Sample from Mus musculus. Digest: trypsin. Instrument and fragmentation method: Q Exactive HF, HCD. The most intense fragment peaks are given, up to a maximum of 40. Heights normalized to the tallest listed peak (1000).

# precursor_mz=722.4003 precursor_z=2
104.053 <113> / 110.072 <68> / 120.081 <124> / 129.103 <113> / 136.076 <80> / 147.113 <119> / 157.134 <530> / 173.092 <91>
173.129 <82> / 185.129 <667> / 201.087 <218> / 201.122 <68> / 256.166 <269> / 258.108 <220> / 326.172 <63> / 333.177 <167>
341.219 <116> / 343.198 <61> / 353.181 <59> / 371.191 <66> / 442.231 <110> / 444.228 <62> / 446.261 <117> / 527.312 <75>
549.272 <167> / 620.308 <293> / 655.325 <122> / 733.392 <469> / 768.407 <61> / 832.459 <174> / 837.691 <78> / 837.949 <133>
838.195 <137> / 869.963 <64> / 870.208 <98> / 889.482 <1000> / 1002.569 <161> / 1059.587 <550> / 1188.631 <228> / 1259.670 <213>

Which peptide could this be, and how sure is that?
ALAEGLGVIACIGEK
Estimated confidence: confident

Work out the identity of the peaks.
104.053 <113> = none / 110.072 <68> = none / 120.081 <124> = none / 129.103 <113> = y1-H2O / 136.076 <80> = none / 147.113 <119> = y1 / 157.134 <530> = a2 / 173.092 <91> = internal-AE-CO
173.129 <82> = none / 185.129 <667> = b2 / 201.087 <218> = internal-AE / 201.122 <68> = none / 256.166 <269> = b3 / 258.108 <220> = internal-AEG / 326.172 <63> = none / 333.177 <167> = y3
341.219 <116> = internal-GVIA / 343.198 <61> = none / 353.181 <59> = none / 371.191 <66> = internal-LAEG / 442.231 <110> = b5 / 444.228 <62> = none / 446.261 <117> = y4 / 527.312 <75> = none
549.272 <167> = y5 / 620.308 <293> = y6 / 655.325 <122> = none / 733.392 <469> = y7 / 768.407 <61> = none / 832.459 <174> = y8 / 837.691 <78> = none / 837.949 <133> = none
838.195 <137> = none / 869.963 <64> = none / 870.208 <98> = none / 889.482 <1000> = y9 / 1002.569 <161> = y10 / 1059.587 <550> = y11 / 1188.631 <228> = y12 / 1259.670 <213> = y13

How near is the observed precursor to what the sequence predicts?
We calculate m/z 722.3974, so the error is +4.0 ppm.

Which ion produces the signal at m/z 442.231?
The ion at m/z 442.231 is b5, corresponding to the first 5 residues (ALAEG), charge 1+.

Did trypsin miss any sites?
No site was missed.

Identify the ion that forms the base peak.
What appears at m/z 889.482 is y9, namely the last 9 residues (GVIACIGEK), charge 1+.